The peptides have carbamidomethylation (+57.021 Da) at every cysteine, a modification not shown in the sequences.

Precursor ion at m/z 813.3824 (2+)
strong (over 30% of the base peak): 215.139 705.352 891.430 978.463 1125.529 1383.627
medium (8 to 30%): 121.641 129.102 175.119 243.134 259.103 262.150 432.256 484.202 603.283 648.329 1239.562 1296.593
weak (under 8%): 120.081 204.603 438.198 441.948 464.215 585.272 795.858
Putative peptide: LESGNFSWGSEGISR
Est. probability: 0.99
Formula: C70H104N20O25; Calculated mass: 1624.7481 Da; Precursor mass error: +1.3 ppm; Backbone bonds with an ion: 11 of 14; Precursor neutral mass: 1624.750 Da; Order not shown by the fragments: L1-E2, S10-E11, G12-I13
Interpreted peaks:
120.081,imm(F)
175.119,y1+
215.139,a2+
243.134,b2+
259.103,internal SGN
262.150,y2+
432.256,y4+
484.202,b5-NH3+
648.329,y6+
705.352,y7+
891.430,y8+
978.463,y9+
1125.529,y10+
1239.562,y11+
1296.593,y12+
1383.627,y13+

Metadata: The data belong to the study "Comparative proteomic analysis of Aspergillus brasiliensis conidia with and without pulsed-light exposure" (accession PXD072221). The sample under study is from Aspergillus brasiliensis CBS 101740. Sample details: strain: CBS 101740; material: conidia; treatment: untreated control; dose: 0 J/cm2. Enzymatic digestion was performed using trypsin. Spectra were acquired on Q Exactive HF.